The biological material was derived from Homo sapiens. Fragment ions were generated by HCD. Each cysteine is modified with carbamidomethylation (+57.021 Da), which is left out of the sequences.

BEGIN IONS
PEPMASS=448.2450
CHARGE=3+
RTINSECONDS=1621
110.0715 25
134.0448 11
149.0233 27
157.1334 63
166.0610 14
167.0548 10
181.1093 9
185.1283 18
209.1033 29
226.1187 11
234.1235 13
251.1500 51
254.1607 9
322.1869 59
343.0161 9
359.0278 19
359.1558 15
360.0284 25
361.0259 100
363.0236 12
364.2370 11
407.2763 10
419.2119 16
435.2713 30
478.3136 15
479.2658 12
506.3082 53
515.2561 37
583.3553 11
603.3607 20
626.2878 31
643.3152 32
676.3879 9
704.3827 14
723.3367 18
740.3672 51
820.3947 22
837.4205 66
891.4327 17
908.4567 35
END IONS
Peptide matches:
* ALIHAPPQRPQD: 98%
Modifications: none
Chemical formula: C59H95N19O17
Mass error: -1.6 ppm
Cleavages seen: 8 of 11
Source protein: SAGA-associated factor 29 (SGF29, Q96ES7)
Position in protein: 247-258
Protein's organism: Homo sapiens
Observed mass: 1341.713 Da
Order not shown by the fragments: A1-L2, I3-H4, P10-Q11
Assignments: 110.0715 is imm. H, 134.0448 is y1, 157.1334 is a2, 181.1093 is internal HA-CO, 185.1283 is b2, 209.1033 is internal HA, 226.1187 is internal PQ, 251.1500 is internal IH, 254.1607 is internal RP, 322.1869 is internal IHA, 359.1558 is y3, 364.2370 is internal LIH, 407.2763 is a4, 419.2119 is y7++, 435.2713 is b4, 478.3136 is a5, 506.3082 is b5, 515.2561 is y4, 603.3607 is b6, 626.2878 is y5-NH3, 643.3152 is y5, 704.3827 is internal PPQRPQ, 723.3367 is y6-NH3, 740.3672 is y6, 820.3947 is y7-NH3, 837.4205 is y7, 891.4327 is y8-NH3, 908.4567 is y8